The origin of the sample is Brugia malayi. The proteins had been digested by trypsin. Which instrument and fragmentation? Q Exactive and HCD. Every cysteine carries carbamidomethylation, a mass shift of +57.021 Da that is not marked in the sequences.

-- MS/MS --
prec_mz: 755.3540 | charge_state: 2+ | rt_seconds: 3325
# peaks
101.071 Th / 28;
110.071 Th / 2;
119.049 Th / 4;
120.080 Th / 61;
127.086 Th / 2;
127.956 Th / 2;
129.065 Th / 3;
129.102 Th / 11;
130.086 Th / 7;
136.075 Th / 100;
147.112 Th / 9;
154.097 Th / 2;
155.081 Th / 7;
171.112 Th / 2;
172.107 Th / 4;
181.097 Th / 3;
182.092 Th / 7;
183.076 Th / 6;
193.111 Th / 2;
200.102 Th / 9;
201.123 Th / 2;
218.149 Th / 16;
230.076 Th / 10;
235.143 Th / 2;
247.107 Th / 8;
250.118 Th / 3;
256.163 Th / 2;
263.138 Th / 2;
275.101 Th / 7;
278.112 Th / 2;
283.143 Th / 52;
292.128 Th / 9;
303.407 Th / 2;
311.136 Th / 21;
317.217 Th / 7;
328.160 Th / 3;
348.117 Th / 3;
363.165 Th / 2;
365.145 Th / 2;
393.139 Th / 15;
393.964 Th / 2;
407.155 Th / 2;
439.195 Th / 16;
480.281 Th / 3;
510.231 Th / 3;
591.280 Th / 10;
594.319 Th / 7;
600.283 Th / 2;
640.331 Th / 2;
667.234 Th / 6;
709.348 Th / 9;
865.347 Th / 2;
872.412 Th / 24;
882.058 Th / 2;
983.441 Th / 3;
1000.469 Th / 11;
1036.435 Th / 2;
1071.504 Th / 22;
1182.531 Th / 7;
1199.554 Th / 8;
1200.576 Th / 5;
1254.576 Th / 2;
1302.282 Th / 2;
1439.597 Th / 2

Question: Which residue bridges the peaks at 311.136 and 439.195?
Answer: Gap 128.059: glutamine (Q), residue mass 128.059.

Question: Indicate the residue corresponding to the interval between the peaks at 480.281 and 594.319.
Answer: The residue mass of asparagine (N) is 114.043, which matches the gap of 114.038.

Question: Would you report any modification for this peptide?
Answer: No, there is none to report.

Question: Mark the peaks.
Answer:
  147.112 y1 +K
  218.149 y2 +A
  317.217 y3 +V
  480.281 y4 +Y
  594.319 y5 +N
  709.348 y6 +D
  872.412 y7 +Y
  1000.469 y8 +Q
  1071.504 y9 +A
  1199.554 y10 +Q
  600.283 y10 2+
  311.136 b2 +FY
  439.195 b3 +Q
  510.231 b4 +A
  129.102 y1-H2O
  130.086 y1-NH3
  201.123 y2-NH3
  983.441 y8-NH3
  1182.531 y10-NH3
  591.280 y10-H2O 2+
  283.143 a2
  171.112 internal VA
  172.107 internal QA-CO
  200.102 internal QA
  230.076 internal DN
  235.143 internal YV-CO
  250.118 internal NY-CO
  263.138 internal YV
  278.112 internal NY
  292.128 internal YQ
  328.160 internal QAQ
  363.165 internal YQA
  393.139 internal YDN
  407.155 internal QYD
  101.071 Q immonium
  120.080 F immonium
  136.075 Y immonium

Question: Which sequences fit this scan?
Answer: FYQAQYDNYVAK - very high, 99%

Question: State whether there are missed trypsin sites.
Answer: Count: 0.

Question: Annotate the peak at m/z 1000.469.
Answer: You are looking at y8 at m/z 1000.469, which corresponds to the last 8 residues (QYDNYVAK), charge 1+.